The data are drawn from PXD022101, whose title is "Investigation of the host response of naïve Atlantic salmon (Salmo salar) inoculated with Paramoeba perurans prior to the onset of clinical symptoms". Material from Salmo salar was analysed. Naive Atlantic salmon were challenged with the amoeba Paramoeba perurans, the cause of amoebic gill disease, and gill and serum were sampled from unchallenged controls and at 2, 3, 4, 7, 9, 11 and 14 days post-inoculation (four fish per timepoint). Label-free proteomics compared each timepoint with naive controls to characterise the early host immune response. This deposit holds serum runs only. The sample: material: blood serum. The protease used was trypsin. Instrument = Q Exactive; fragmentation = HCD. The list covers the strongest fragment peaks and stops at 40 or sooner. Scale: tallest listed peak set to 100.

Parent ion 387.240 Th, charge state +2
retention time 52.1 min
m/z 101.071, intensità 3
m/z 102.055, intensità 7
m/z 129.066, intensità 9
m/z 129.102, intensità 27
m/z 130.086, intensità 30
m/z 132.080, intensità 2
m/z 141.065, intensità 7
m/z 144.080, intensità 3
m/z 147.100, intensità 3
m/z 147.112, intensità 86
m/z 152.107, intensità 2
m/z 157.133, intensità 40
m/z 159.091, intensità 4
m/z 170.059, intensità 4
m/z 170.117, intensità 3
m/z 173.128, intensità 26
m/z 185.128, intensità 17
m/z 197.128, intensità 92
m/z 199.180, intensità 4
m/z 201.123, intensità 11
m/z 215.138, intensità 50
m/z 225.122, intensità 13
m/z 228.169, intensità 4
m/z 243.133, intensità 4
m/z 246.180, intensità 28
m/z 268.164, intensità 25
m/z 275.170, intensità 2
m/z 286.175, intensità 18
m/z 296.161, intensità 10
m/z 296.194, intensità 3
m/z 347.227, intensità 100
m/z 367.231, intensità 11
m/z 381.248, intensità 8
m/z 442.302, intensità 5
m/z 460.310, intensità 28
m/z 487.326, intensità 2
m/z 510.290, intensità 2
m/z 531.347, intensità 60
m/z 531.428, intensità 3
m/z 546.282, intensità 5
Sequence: ELAITVK (99%)
Modified residues: none | Molecular formula: C35H64N8O11 | Intensity explained: 74% | Bond coverage: 5 of 6 | Precursor neutral mass: 772.465 Da
Interpreted peaks: 347.227 -> y3, 147.112 -> y1, 531.347 -> y5, 215.138 -> a2, 157.133 -> int(LA-CO), 130.086 -> y1-NH3, 460.310 -> y4, 246.180 -> y2, 129.102 -> y1-H2O, 173.128 -> int(TV-CO), 286.175 -> a3, 185.128 -> int(LA), 225.122 -> b2-H2O, 201.123 -> int(TV), 296.161 -> b3-H2O, 102.055 -> a1, 442.302 -> y4-H2O, 243.133 -> b2, 228.169 -> y2-H2O, 510.290 -> b5-H2O